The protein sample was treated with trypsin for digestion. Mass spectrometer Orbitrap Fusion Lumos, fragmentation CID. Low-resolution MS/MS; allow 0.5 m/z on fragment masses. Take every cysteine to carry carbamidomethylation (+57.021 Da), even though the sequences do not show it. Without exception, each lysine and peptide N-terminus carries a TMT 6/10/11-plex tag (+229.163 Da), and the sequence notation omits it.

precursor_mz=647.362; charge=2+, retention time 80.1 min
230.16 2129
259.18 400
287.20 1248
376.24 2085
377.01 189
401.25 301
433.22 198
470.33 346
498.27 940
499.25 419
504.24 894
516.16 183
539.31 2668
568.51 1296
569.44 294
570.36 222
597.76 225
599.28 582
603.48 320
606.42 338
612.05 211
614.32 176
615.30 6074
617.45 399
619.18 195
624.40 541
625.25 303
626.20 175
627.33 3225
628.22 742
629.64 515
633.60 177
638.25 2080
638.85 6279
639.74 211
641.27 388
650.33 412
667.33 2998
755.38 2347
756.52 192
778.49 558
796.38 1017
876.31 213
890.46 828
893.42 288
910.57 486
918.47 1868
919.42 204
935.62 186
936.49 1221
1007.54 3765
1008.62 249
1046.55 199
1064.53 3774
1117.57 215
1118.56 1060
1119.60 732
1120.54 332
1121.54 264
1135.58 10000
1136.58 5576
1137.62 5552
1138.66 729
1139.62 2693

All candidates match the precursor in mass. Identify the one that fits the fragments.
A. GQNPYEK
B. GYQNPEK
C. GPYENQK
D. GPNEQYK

D: GPNEQYK. b and y ions matched: 6 for A, 5 for B, 6 for C and 12 for D.

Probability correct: 99%
Peak assignments:
a1 259.18
b1 287.20
y1 376.24
a3 470.33
b3 498.27
b3 13C 499.25
y6²⁺ 504.24
y2 539.31
a4 599.28
b4 627.33
b4 13C 628.22
parent-H2O²⁺ 638.25
y3-NH3 650.33
y3 667.33
b5 755.38
b5 13C 756.52
y4-H2O 778.49
y4 796.38
a6 890.46
y5-NH3 893.42
y5 910.57
b6 918.47
b6 13C 919.42
y6 1007.54
y6 13C 1008.62